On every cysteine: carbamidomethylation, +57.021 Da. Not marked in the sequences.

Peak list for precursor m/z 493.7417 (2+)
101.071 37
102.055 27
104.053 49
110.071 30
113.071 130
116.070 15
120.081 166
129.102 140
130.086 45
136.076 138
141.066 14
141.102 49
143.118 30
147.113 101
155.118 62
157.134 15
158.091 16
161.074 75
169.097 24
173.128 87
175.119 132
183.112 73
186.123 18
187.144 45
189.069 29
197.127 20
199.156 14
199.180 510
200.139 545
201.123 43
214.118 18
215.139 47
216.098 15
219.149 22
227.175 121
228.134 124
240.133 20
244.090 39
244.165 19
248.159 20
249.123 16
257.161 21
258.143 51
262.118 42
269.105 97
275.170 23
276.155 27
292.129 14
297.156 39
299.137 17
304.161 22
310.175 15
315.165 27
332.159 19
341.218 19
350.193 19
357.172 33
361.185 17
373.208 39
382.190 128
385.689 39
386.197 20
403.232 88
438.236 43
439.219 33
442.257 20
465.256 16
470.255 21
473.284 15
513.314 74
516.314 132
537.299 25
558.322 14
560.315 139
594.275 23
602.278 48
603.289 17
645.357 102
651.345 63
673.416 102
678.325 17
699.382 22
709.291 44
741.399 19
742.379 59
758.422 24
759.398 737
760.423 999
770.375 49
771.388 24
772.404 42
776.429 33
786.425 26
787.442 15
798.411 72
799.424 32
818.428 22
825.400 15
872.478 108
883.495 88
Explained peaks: 120.081 imm. F, 129.102 y1-H2O, 136.076 imm. Y, 147.113 y1, 161.074 a2, 798.411 y6, 651.345 y5, 258.143 y2-NH3, 104.053 imm. M, 130.086 y1-NH3, 438.236 y3, 101.071 imm. Q, 189.069 b2, 537.299 y4, 275.170 y2, 257.161 y2-H2O
Top candidate: GMFNVYQK (0.90)
Mods: none
Elemental formula: C45H67N11O12S
Bonds covered: 6 of 7
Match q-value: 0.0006
Neutral mass: 985.469 Da
Stretches of unproven order: G1-M2
Probably co-isolated: LINEIVER, charge 2, m/z 493.29; its peaks: 175.119 y1, 227.175 b2, 304.161 y2, 341.218 b3, 403.232 y3, 516.314 y4, 645.357 y5, 759.398 y6, 872.478 y7

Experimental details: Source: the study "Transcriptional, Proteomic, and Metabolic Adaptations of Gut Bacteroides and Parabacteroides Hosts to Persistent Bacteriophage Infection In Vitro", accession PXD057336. Peptides were produced with trypsin as the protease. Mass spectrometer Orbitrap Exploris 480, fragmentation HCD.